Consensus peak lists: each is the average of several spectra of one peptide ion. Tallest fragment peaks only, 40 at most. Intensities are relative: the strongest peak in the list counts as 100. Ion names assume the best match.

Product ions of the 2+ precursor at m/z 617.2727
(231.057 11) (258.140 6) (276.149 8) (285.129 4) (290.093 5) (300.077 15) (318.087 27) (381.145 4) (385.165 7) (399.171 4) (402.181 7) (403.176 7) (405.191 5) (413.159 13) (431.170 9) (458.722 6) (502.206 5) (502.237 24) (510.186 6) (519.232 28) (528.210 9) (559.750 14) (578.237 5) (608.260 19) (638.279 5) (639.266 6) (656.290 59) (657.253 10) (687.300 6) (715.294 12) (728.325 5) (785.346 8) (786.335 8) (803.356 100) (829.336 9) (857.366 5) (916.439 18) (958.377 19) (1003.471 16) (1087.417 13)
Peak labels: y_6 (803.356); y_5 (656.290); y_4 (519.232); b_3 (318.087); y_8++ (502.237); p-H2O++ (608.260); b_8 (958.377); y_7 (916.439); y_8 (1003.471); b_3-H2O (300.077); y_9++ (559.750); b_9 (1087.417); b_4-H2O (413.159); b_6 (715.294); b_2 (231.057); internal-FHNE (528.210); b_4 (431.170); b_7 (829.336); y_6-NH3 (786.335); y_2 (276.149); y_6-H2O (785.346); a_4 (403.176); y_6++ (402.181); internal-HNEE (510.186); y_7++ (458.722); a_6 (687.300); y_2-H2O (258.140); y_5-NH3 (639.266); y_5-H2O (638.279); b_5 (578.237); y_3 (405.191); y_4-NH3 (502.206); a_3 (290.093); internal-HNE (381.145); internal-FHN (399.171); internal-FH (285.129)
Top hit: DDSIFHNEEK, probability 99%
Mods: none; Molecular formula: C52H76N14O21; Theoretical neutral mass: 1232.5309 Da; Share of listed intensity explained: 95%; Bond coverage: 9 of 9; From protein: Fructokinase-2 (FRK2, Q6XZ78); Location: 287-296; Residues whose order the peaks leave open: none

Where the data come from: The sample originates from Zea mays. Precursors were fragmented using CID.